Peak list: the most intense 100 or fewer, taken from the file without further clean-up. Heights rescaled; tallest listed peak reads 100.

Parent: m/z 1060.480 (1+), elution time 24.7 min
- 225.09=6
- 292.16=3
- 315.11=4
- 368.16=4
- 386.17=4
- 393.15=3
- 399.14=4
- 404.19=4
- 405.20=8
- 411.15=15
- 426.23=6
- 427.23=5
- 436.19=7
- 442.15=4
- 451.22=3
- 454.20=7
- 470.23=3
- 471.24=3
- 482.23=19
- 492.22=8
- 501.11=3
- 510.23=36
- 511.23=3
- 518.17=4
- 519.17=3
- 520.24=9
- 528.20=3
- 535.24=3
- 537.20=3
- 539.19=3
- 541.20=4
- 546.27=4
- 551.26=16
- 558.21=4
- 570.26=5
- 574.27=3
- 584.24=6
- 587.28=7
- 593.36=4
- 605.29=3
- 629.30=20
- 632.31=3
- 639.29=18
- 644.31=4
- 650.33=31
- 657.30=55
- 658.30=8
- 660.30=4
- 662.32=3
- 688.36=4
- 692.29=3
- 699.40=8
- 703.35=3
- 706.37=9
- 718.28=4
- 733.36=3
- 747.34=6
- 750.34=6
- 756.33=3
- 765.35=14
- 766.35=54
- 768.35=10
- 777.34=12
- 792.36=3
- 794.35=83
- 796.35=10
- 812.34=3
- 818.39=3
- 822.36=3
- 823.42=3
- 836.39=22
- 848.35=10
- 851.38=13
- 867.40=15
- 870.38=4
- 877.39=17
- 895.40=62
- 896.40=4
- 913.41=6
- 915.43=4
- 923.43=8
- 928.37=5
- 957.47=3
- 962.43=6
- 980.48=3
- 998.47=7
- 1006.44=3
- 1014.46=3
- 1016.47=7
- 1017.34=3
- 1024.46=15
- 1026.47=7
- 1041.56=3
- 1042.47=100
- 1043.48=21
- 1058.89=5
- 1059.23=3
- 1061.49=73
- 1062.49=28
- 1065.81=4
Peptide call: HSADVFHTF - 99%
Chemical formula: C49H65N13O14
Calculated mass: 1059.4774 Da
Matched intensity: 58%
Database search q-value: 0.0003
Protein: Prostacyclin synthase (PTGIS, Q16647)
Measured neutral mass: 1059.473 Da
Fragment ions:
  225.09 b2
  386.17 y3-18
  393.15 b4-18
  404.19 y3
  411.15 b4
  492.22 b5-18
  510.23 b5
  511.23 b5+i
  551.26 y4
  629.30 a6
  632.31 y5-18
  639.29 b6-18
  650.33 y5
  657.30 b6
  658.30 b6+i
  747.34 y6-18
  765.35 y6
  766.35 a7
  794.35 b7
  818.39 y7-18
  836.39 y7
  867.40 a8
  877.39 b8-18
  895.40 b8
  896.40 b8+i
  923.43 y8
  1042.47 precursor-18
  1043.48 precursor-18+i

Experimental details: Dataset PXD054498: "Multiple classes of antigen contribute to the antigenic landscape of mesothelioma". Sample organism: Homo sapiens. Keep in mind that nobody digested this sample with a protease before measuring it. MS/MS acquired on Bruker Daltonics timsTOF series.